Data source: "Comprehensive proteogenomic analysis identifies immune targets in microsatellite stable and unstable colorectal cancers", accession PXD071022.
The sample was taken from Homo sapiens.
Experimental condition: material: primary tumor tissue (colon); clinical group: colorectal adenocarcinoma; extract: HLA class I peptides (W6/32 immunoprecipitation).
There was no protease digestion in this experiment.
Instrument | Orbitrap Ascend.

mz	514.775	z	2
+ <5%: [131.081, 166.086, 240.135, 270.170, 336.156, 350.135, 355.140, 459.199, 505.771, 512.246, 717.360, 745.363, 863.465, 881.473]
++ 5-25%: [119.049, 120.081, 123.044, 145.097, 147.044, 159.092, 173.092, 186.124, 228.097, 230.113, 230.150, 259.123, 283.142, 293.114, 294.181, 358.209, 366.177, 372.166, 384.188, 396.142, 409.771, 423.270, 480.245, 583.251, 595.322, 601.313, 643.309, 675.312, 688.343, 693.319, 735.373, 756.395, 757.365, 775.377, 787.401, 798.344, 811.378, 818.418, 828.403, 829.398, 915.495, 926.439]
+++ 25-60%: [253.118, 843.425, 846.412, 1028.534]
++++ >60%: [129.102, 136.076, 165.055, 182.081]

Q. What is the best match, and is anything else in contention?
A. GKSIYGEKF
Probability: 0.99

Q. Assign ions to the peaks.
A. 120.081 -> immonium F, 136.076 -> immonium Y, 166.086 -> y1, 186.124 -> b2, 294.181 -> y2, 350.135 -> YGE internal, 480.245 -> y4, 505.771 -> prec-H2O^2+, 643.309 -> y5, 717.360 -> b7-H2O, 735.373 -> b7, 756.395 -> y6, 843.425 -> y7, 863.465 -> b8
Probably co-isolated: TKQGWSSAY, 2+, precursor 514.25. Ions: 182.081 -> y1, 230.150 -> b2, 253.118 -> y2, 358.209 -> b3, 601.313 -> b5, 688.343 -> b6, 775.377 -> b7, 798.344 -> y7, 846.412 -> b8, 926.439 -> y8